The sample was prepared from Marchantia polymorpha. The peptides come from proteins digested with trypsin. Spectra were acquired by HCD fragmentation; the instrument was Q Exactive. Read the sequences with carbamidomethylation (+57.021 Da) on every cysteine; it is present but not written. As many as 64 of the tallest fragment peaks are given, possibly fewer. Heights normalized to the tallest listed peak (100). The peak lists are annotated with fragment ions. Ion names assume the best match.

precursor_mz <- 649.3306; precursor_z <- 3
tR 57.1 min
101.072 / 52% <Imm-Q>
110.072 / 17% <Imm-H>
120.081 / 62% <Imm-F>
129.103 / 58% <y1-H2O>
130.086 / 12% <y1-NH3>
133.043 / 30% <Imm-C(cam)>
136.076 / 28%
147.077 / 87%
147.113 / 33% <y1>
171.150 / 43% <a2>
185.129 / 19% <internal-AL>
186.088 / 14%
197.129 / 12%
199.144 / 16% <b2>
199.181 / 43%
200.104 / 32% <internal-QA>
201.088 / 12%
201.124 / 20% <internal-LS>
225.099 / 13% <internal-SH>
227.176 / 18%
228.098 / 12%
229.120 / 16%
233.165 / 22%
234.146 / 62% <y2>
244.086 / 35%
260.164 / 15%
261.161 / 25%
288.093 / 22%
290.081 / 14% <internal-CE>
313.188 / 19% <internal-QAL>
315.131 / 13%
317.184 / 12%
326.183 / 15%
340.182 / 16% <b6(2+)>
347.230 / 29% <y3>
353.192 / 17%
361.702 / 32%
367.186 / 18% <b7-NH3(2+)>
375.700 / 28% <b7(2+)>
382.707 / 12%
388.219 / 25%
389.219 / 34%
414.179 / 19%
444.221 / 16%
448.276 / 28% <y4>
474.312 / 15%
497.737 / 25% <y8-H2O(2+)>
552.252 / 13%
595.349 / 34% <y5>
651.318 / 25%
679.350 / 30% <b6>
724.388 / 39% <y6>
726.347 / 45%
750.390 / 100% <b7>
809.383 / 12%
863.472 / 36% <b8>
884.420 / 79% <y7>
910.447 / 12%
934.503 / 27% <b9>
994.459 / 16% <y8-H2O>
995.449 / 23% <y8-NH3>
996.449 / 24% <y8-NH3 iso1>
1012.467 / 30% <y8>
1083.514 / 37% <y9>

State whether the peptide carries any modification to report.
No, nothing to report.

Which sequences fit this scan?
VVSHQQALAQCEFTLSK
How sure: 99%
Next best: -

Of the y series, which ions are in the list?
y1, y2, y3, y4, y5, y6, y7, y8 and y9.